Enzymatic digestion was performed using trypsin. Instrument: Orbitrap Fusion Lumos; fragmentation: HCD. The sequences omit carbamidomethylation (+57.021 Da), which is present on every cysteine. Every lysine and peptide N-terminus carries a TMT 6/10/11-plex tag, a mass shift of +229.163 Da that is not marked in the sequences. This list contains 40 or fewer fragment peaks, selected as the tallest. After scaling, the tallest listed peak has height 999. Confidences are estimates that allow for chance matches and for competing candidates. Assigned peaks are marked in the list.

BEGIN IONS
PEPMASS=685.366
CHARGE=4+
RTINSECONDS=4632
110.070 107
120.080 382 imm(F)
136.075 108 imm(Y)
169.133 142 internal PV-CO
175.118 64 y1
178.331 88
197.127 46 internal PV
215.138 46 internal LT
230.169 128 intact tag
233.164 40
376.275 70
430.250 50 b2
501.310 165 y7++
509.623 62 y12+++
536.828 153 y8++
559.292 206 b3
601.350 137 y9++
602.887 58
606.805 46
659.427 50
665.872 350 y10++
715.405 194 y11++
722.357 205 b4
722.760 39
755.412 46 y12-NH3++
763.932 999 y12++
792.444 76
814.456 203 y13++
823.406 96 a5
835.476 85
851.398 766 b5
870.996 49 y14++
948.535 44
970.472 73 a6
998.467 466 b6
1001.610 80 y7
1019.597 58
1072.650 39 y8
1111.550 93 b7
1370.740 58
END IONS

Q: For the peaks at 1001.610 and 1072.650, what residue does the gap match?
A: Taking the difference yields 71.040, in agreement with alanine (A), residue mass 71.037.

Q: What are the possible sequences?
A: AEEYEFLTPVEEAPKGMLAR
Probability: 0.99
Alternative assignments: none close

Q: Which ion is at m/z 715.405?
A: Assignment for m/z 715.405: y11++, i.e. the last 11 residues (VEEAPKGMLAR), charge 2+.